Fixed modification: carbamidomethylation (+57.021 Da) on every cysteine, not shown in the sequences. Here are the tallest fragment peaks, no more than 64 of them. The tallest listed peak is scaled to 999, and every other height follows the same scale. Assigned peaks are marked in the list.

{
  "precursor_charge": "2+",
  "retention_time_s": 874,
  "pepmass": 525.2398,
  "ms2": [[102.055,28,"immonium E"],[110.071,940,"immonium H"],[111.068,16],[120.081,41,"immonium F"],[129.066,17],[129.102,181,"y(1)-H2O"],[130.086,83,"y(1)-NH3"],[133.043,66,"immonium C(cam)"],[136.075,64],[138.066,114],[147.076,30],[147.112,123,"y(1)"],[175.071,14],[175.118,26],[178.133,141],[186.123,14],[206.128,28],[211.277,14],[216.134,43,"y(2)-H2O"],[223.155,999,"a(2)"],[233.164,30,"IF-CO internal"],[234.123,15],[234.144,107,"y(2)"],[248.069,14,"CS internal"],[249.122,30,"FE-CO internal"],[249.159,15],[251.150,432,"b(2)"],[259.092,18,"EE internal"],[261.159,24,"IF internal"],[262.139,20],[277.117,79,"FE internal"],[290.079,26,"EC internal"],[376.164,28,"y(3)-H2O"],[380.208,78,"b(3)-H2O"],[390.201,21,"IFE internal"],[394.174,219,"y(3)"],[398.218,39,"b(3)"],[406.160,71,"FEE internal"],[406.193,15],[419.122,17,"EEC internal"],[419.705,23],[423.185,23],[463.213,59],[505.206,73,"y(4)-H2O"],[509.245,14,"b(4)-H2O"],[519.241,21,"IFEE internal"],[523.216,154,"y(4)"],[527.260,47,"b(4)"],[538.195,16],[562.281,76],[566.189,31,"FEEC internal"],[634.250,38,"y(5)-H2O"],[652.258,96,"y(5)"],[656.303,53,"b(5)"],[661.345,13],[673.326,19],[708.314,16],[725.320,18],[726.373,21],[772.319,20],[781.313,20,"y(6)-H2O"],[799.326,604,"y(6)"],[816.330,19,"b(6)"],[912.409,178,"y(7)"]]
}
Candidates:
1) HIFEECSK (confidence 99%)
PTMs: only the fixed ones
Elemental formula: C45H68N12O15S
Monoisotopic mass: 1048.4648 Da
Intensity explained: 86%
Cleavages seen: 7 of 7
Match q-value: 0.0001
Observed mass: 1048.465 Da
Residues the ladder does not order: none
Looks chimeric with: SSGKTPPANAVVGGSDK, 3+, precursor 524.61. Ions: b(2) 175.071, y(2) 262.139, y(4) 406.193, y(5) 463.213, y(6) 562.281, y(7) 661.345, b(8) 726.373

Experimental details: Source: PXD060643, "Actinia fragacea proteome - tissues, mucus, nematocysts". The sample was sourced from Actinia fragacea. Protease used: trypsin. Instrument: Q Exactive HF.